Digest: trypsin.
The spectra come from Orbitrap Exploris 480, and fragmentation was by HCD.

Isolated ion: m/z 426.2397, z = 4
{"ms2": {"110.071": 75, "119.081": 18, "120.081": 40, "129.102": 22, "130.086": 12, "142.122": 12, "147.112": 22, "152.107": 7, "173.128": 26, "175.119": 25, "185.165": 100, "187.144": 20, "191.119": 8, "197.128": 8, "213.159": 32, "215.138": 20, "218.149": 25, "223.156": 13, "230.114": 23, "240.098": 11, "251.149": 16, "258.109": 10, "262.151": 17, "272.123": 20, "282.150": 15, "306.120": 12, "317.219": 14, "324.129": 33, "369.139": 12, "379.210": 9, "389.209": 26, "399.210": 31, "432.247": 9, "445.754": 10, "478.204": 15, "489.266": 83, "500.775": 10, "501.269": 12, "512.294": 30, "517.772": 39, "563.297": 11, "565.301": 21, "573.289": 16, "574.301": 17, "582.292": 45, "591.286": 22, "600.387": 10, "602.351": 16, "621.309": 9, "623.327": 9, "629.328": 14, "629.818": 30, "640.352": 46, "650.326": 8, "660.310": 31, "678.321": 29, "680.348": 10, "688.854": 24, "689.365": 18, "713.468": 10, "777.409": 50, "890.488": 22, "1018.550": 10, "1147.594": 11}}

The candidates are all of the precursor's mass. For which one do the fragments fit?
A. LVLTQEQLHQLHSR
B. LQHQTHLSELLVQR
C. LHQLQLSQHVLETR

Result: A, LVLTQEQLHQLHSR. b and y ion matches: 14 for A, 2 for B and 3 for C.

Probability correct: 0.99
Fragment annotation:
mz,ion
110.071,Imm-H
175.119,y1
185.165,a2
187.144,int(LT-CO)
197.128,int(LT-H2O)
213.159,b2
215.138,int(LT)
223.156,int(LH-CO)
230.114,int(TQ)
240.098,int(QE-H2O)
251.149,int(LH)
258.109,int(QE)
262.151,y2
379.210,int(QLH)
389.209,y6²⁺
399.210,y3
445.754,y7²⁺
500.775,y8-H2O²⁺
501.269,y8-NH3²⁺
512.294,y4
565.301,y9-H2O²⁺
574.301,y9²⁺
623.327,y5-NH3
629.328,y10-H2O²⁺
629.818,y10-NH3²⁺
640.352,y5
680.348,y11-NH3²⁺
688.854,y11²⁺
777.409,y6
890.488,y7
1018.550,y8
1147.594,y9
Further peaks fit a co-eluting peptide: GEHPGLSIGDVAK/3 at m/z 427.23, with y1 147.112, y2 218.149, y3 317.219, b3 324.129, y4 432.247, b5 478.204, y5 489.266, b6 591.286, y6 602.351, b7 678.321